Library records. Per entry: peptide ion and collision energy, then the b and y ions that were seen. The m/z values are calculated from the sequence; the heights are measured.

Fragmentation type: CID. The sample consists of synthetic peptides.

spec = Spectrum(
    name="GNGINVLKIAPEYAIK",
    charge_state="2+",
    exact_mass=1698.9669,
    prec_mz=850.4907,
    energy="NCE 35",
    x=[260.1969,331.2340,342.1772,398.7374,452.7606,455.2794,456.2201,490.7980,494.2973,539.3244,555.2885,573.3501,603.8457,623.3399,668.3726,679.9058,685.3774,720.3926,736.4478,764.9585,777.4379,791.4298,796.4676,821.9800,904.5139,909.5516,980.5887,1032.6088,1077.6415,1145.6929,1206.6841,1244.7612,1358.8042,1369.7474,1440.7845,1553.8687],
    rel_int=[0.063,0.063,0.051,0.025,0.051,0.025,0.038,0.038,0.240,0.038,0.114,0.051,0.089,0.165,0.279,0.215,0.190,0.785,0.152,0.304,0.253,0.823,0.924,0.924,1.000,0.532,0.607,0.861,0.038,0.823,0.240,0.165,0.266,0.076,0.240,0.203],
    annotation=["y2","y3","b4","b8^2","y8^2","b9^2","b5","b10^2","y4","b11^2","b6","y10^2","b12^2","y5","b7","y12^2","b13^2","y6","y13^2","y14^2","b15^2","y7","b8","y15^2","y8","b9","b10","y9","b11","y10","b12","y11","y12","b13","b14","b15"]
)

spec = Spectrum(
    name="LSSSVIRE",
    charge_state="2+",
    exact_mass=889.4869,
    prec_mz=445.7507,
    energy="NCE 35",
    x=[148.0604,201.1234,304.1616,345.6927,372.2242,375.1874,389.2087,417.2456,474.2558,516.3140,587.3399,603.3461,690.3781,743.4410,777.4101],
    rel_int=[0.053,0.333,0.193,0.088,0.123,0.035,0.053,0.702,0.228,0.175,0.053,0.193,1.000,0.158,0.158],
    annotation=["y1","b2","y2","y6^2","b7^2","b4","y7^2","y3","b5","y4","b6","y5","y6","b7","y7"]
)

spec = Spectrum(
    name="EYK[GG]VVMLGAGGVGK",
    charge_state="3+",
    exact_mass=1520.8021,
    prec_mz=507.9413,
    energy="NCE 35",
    x=[204.1343,244.6450,273.1557,303.2027,329.6978,360.2242,367.1976,395.2180,417.2456,432.7178,444.7522,488.2827,489.2599,494.2864,517.7706,545.3042,553.2892,581.7999,610.3106,615.3553,634.3195,658.3882,659.8448,688.3556,696.8870,733.3879,789.4287,864.4284],
    rel_int=[0.030,0.020,0.010,0.010,0.140,0.050,0.010,0.100,0.200,0.030,0.030,0.210,0.400,0.040,0.030,1.000,0.070,0.020,0.010,0.030,0.010,0.150,0.080,0.020,0.010,0.030,0.070,0.020],
    annotation=["y2","y6^2","y7^2","y3","y8^2","y4","b5^2","y9^2","y5","b6^2","y10^2","y6","b7^2","y11^2","b8^2","y7","b9^2","b10^2","b11^2","y12^2","b4","y8","b12^2","b13^2","y13^2","b5","y9","b6"]
)

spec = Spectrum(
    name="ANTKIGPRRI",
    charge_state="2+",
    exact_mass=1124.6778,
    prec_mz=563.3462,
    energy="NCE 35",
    x=[420.2823,470.8062,497.7989,528.3140,541.3569,598.3784,838.4894],
    rel_int=[0.056,0.111,1.000,0.167,0.222,0.056,0.111],
    annotation=["y7^2","y8^2","b9^2","b5","y4","y5","b8"]
)

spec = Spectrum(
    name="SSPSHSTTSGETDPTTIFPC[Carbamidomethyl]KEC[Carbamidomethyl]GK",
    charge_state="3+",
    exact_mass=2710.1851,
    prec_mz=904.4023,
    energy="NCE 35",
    x=[359.1561,364.1649,391.1702,439.6966,493.2075,496.2150,513.2308,529.7229,580.2467,583.2471,620.2966,621.3025,637.7602,670.8205,684.2947,686.2866,719.3469,736.8104,776.8604,781.3331,785.3424,787.3343,827.3842,843.8763,872.3745,878.3859,891.9055,917.4105,920.4162,929.3959,963.9323,1014.4561,1025.4543,1045.9521,1058.4385,1064.9799,1108.4960,1109.9996,1138.5383,1159.4862,1174.5210,1177.0254,1220.5414,1239.5861,1254.5363,1269.0677,1274.5132,1283.0470,1340.6337,1371.5659,1437.6865,1686.7454,1833.8137],
    rel_int=[0.020,0.070,0.020,0.130,0.040,0.040,0.080,0.070,0.010,0.040,0.050,0.050,0.010,0.020,0.060,0.030,1.000,0.020,0.040,0.080,0.180,0.030,0.100,0.050,0.200,0.640,0.030,0.020,0.080,0.020,0.140,0.180,0.450,0.030,0.090,0.140,0.450,0.140,0.120,0.040,0.040,0.120,0.100,0.100,0.030,0.050,0.440,0.030,0.040,0.010,0.080,0.030,0.020],
    annotation=["b4","y3","y6^2","y7^2","y4","b5","y8^2","b11^2","b12^2","b6","y10^2","y5","b13^2","y11^2","b7","b14^2","y12^2","b15^2","y13^2","y6","b8","b16^2","y14^2","b17^2","b9","y7","y15^2","b18^2","y16^2","b10","y17^2","y18^2","y8","b20^2","b11","y19^2","y20^2","b21^2","y9","b12","b22^2","y21^2","y22^2","y10","b23^2","y23^2","b13","b24^2","y11","b14","y12","b17","b18"]
)